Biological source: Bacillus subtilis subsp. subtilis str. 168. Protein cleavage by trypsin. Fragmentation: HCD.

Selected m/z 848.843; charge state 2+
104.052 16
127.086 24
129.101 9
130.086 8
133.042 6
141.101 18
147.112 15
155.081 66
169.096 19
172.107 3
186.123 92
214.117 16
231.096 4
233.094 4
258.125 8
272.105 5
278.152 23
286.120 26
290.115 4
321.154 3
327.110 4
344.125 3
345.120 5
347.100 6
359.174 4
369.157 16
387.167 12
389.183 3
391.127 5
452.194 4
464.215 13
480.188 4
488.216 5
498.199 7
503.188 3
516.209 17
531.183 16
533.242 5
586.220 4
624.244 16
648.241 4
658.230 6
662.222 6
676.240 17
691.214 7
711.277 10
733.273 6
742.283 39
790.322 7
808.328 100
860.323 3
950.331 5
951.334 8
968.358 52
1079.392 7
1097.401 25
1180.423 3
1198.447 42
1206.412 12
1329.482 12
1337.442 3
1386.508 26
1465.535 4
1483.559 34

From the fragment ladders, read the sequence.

Taking the precursor at m/z 848.843 with its charge of 2+, we get a neutral mass of 1695.671 Da.

y-ion series, C-terminus onward, starting at 19.018 (water plus a proton):
y1 147.112: +128.094 = K
y2 278.152: +131.040 = M
y 464.215: +186.063 = a gap that could be W, or A + D, or E + G
y 624.244: +160.029 = C(+57.02)
y 711.277: +87.033 = S
y 808.328: +97.051 = P
y 968.358: +160.030 = C(+57.02)
y 1097.401: +129.043 = E
y 1198.447: +101.046 = T
y 1329.482: +131.035 = M
y 1386.508: +57.026 = G
y 1483.559: +97.051 = P
From the final y ion to the full peptide (MH+): 213.12 = a gap that could be G + R, or N + V

That gives [213.12 Da]PGMTEC[Carbamidomethyl]PSC[Carbamidomethyl][186.063 Da]MK; these steps do not settle the rest.

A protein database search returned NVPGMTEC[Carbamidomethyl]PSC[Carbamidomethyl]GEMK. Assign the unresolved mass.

213.12 = NV (calculated 213.111)
186.063 = GE (calculated 186.064)
Calculated mass 1695.672 Da; observed 1695.671 Da.

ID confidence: secure
Identified fragments: 808.33 (y7+) | 186.12 (a2+) | 155.08 (int PG) | 968.36 (y8+) | 1198.45 (y10+) | 742.28 (y13++) | 1483.56 (y13+) | 286.12 (int PGM) | 1386.51 (y12+) | 1097.40 (y9+) | 127.09 (int PG-CO) | 278.15 (y2+) | 516.21 (int PGMTE) | 676.24 (int PGMTEC[Carbamidomethyl]) | 214.12 (b2+) | 624.24 (y5+) | 104.05 (imm M) | 531.18 (int PSC[Carbamidomethyl]GE) | 147.11 (y1+) | 464.22 (y4+) | 387.17 (int PGMT) | 1329.48 (y11+) | 711.28 (y6+) | 129.10 (y1-H2O+) | 951.33 (y8-NH3+) | 130.09 (y1-NH3+) | 790.32 (y7-H2O+) | 1079.39 (y9-H2O+) | 733.27 (y13-H2O++) | 662.22 (int PSC[Carbamidomethyl]GEM) | 133.04 (imm C(cam)) | 347.10 (int C[Carbamidomethyl]GE) | 272.11 (int GMT-H2O) | 345.12 (int C[Carbamidomethyl]PS) | 391.13 (int TEC[Carbamidomethyl]) | 231.10 (int TE) | 233.09 (int MT) | 327.11 (int C[Carbamidomethyl]PS-H2O) | 290.12 (int GMT) | 389.18 (y3-H2O+)